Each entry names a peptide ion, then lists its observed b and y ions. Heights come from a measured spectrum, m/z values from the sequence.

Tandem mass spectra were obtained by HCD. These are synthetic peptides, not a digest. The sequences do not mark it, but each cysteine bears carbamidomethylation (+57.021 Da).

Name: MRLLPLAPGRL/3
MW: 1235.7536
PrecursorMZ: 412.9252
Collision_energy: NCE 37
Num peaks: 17
132.10 54 y1
201.12 54 b3²⁺
221.64 279 y4²⁺
257.66 31 b4²⁺
288.15 122 b2
288.20 20 y2
306.19 107 b5²⁺
345.22 276 y3
401.23 199 b3
442.28 999 y4
513.31 305 y5
514.32 980 b4
611.37 42 b5
626.40 79 y6
723.45 19 y7
724.45 312 b6
795.49 20 b7

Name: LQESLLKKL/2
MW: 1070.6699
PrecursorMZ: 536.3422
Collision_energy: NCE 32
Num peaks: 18
132.10 78 y1
242.15 775 b2
260.20 450 y2
351.25 18 y6²⁺
371.19 135 b3
388.29 363 y3
415.77 27 y7²⁺
458.22 70 b4
470.79 375 b8²⁺
479.80 337 y8²⁺
501.38 169 y4
571.31 79 b5
614.46 94 y5
684.39 23 b6
701.49 339 y6
830.53 999 y7
940.58 54 b8
958.59 215 y8

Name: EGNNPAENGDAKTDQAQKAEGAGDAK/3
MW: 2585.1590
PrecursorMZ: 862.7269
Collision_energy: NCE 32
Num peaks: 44
147.11 156 y1
187.07 52 b2
218.15 642 y2
301.11 201 b3
333.18 51 y3
390.20 159 y4
415.16 204 b4
423.72 58 y9²⁺
461.24 57 y5
512.21 29 b5
518.26 357 y6
523.27 33 y11²⁺
583.25 51 b6
587.30 100 y12²⁺
644.81 66 y13²⁺
647.30 210 y7
712.29 51 b7
718.34 441 y8
759.38 115 y15²⁺
794.90 201 y16²⁺
826.33 26 b8
846.43 265 y9
852.41 64 y17²⁺
880.92 259 y18²⁺
934.92 65 b18²⁺
937.95 438 y19²⁺
970.44 37 b19²⁺
974.49 117 y10
998.38 30 b10
1002.47 340 y20²⁺
1034.96 47 b20²⁺
1037.99 238 y21²⁺
1045.53 145 y11
1086.51 999 y22²⁺
1127.50 67 b23²⁺
1143.53 89 y23²⁺
1173.59 108 y12
1185.02 46 b24²⁺
1200.55 25 y24²⁺
1288.61 60 y13
1389.66 139 y14
1413.59 42 b14
1517.76 26 y15
1588.79 37 y16

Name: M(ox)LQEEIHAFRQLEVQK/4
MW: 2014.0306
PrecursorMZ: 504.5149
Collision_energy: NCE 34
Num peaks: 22
147.11 828 y1
261.13 154 b2
275.17 173 y2
374.24 201 y3
389.19 79 b3
419.24 549 y10³⁺
456.93 238 y11³⁺
503.28 131 y4
518.23 45 b4
524.30 225 y8²⁺
542.96 102 y13³⁺
559.82 999 y9²⁺
580.96 124 b14³⁺
616.37 77 y5
628.35 924 y10²⁺
684.89 194 y11²⁺
749.41 294 y12²⁺
760.35 28 b6
813.93 258 y13²⁺
821.41 82 b13²⁺
1047.59 48 y8
1118.63 62 y9

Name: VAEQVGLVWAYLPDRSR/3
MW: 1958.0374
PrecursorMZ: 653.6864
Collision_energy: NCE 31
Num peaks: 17
171.11 209 b2
175.12 51 y1
300.16 62 b3
418.25 69 y3
428.21 95 b4
453.74 21 y7²⁺
489.26 26 y8²⁺
527.28 39 b5
582.30 162 y9²⁺
630.33 24 y5
631.84 160 y10²⁺
688.38 109 y11²⁺
716.89 999 y12²⁺
766.42 596 y13²⁺
830.45 373 y14²⁺
894.97 362 y15²⁺
930.49 288 y16²⁺

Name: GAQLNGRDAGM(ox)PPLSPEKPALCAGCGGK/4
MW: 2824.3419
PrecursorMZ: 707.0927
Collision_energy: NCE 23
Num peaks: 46
129.07 36 b2
147.11 4 y1
204.13 3 y2
257.12 123 b3
261.16 6 y3
370.21 39 b4
406.70 3 b8²⁺
442.22 10 b9²⁺
448.88 4 y13³⁺
470.73 26 b10²⁺
478.21 8 y5
484.25 15 b5
495.73 27 y10²⁺
544.25 193 b11²⁺
547.94 16 y16³⁺
549.24 10 y6
559.78 11 y11²⁺
580.29 999 y17³⁺
592.78 34 b12²⁺
629.30 24 y18³⁺
641.30 12 b13²⁺
648.31 4 y19³⁺
671.99 3 y20³⁺
672.82 82 y13²⁺
697.37 6 b7
697.85 22 b14²⁺
709.28 18 y7
716.34 95 y14²⁺
741.36 19 b15²⁺
762.37 4 y22³⁺
772.88 26 y15²⁺
781.37 59 y23³⁺
812.40 9 b8
819.39 158 y24³⁺
821.41 149 y16²⁺
857.08 125 y25³⁺
869.93 400 y17²⁺
883.44 17 b9
893.40 5 y9
899.77 19 y26³⁺
923.45 6 y27³⁺
940.46 38 b10
943.45 8 y18²⁺
990.45 27 y10
1087.49 213 b11
1344.64 4 y13

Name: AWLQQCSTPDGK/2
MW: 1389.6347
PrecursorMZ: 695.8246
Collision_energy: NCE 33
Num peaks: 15
147.11 73 y1
204.13 278 y2
258.12 999 b2
319.16 78 y3
371.21 125 b3
416.21 717 y4
510.72 26 y9²⁺
517.26 141 y5
567.27 21 y10²⁺
604.29 141 y6
627.32 22 b5
764.32 247 y7
892.38 195 y8
1020.44 186 y9
1133.53 260 y10

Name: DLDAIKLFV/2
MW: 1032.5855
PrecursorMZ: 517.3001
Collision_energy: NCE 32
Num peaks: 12
118.09 429 y1
229.12 999 b2
265.15 280 y2
344.15 741 b3
415.18 552 b4
506.33 659 y4
528.27 253 b5
619.42 412 y5
690.45 249 y6
769.45 541 b7
805.48 864 y7
916.51 221 b8

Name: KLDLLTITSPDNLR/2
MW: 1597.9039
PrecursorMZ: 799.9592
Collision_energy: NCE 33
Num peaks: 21
175.12 106 y1
242.19 76 b2
288.20 24 y2
357.21 187 b3
402.25 280 y3
470.30 168 b4
517.27 8 y4
583.38 189 b5
614.33 179 y5
684.43 94 b6
701.36 254 y6
797.51 88 b7
802.41 703 y7
915.49 404 y8
985.59 19 b9
1016.54 999 y9
1129.62 436 y10
1197.67 23 b11
1242.71 194 y11
1357.73 281 y12
1470.82 97 y13

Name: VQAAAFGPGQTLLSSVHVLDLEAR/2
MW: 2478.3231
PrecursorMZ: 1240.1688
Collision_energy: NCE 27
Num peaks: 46
175.12 210 y1
228.13 215 b2
246.16 485 y2
299.17 303 b3
370.21 275 b4
375.20 305 y3
441.25 283 b5
488.28 760 y4
588.31 396 b6
603.31 480 y5
645.34 322 b7
716.39 769 y6
742.39 27 b8
799.41 86 b9
815.46 404 y7
869.48 36 y16²⁺
918.00 698 y17²⁺
927.47 179 b10
946.52 999 y18²⁺
952.52 764 y8
1020.05 796 y19²⁺
1028.52 115 b11
1051.59 215 y9
1055.57 475 y20²⁺
1091.09 300 y21²⁺
1117.59 41 b22²⁺
1126.61 471 y22²⁺
1138.62 380 y10
1141.60 87 b12
1190.63 74 y23²⁺
1225.65 759 y11
1254.68 184 b13
1338.74 482 y12
1341.72 47 b14
1428.75 22 b15
1451.82 265 y13
1527.82 52 b16
1552.87 360 y14
1664.88 123 b17
1680.93 76 y15
1737.95 52 y16
1763.94 192 b18
1835.00 435 y17
1877.03 75 b19
1892.02 547 y18
1992.05 127 b20